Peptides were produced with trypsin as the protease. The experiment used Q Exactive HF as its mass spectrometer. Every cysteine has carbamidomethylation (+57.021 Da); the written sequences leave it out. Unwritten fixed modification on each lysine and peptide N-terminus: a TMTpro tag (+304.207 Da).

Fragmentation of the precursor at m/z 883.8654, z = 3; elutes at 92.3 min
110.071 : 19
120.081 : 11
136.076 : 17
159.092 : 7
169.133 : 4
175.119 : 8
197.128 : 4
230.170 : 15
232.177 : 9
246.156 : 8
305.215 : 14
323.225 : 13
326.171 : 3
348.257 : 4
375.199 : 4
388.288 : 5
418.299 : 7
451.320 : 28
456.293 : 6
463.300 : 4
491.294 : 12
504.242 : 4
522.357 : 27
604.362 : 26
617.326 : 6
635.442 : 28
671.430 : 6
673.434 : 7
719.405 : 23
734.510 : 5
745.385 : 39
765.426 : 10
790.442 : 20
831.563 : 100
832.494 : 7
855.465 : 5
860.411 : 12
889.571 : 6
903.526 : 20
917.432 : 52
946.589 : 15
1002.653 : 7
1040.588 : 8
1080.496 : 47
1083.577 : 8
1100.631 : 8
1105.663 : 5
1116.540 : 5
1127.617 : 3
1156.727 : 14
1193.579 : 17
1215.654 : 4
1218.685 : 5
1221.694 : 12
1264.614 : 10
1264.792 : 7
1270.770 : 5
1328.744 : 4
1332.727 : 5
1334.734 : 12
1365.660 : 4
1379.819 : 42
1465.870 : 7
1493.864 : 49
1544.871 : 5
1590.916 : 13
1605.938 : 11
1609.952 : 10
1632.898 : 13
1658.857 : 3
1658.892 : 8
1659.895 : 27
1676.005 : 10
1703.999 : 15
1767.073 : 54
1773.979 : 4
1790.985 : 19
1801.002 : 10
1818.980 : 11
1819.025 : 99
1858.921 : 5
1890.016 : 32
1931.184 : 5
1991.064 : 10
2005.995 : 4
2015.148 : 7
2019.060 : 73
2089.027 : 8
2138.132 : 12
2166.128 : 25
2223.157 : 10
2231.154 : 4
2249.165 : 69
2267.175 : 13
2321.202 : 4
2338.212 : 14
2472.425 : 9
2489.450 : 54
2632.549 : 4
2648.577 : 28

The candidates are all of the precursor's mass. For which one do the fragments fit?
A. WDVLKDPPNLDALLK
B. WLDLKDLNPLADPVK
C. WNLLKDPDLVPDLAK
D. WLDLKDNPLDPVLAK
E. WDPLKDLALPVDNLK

Final answer: D, WLDLKDNPLDPVLAK. Ion matches (b and y): 2 for A, 10 for B, 8 for C, 19 for D and 2 for E.

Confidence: 0.99
Ion assignments: y1 at 451.320, y2 at 522.357, y3 at 635.442, y4 at 734.510, y5 at 831.563, y6 at 946.589, y8 at 1156.727, y9 at 1270.770, y12 at 1931.184, b1 at 491.294, b3 at 719.405, b4 at 832.494, b5 at 1264.792, b6 at 1379.819, b7 at 1493.864, b8 at 1590.916, b9 at 1703.999, b10 at 1819.025, b12 at 2015.148, b10-H2O at 1801.002, a1 at 463.300, a7 at 1465.870, a9 at 1676.005, internal PLD at 326.171, immonium W at 159.092, intact tag at 305.215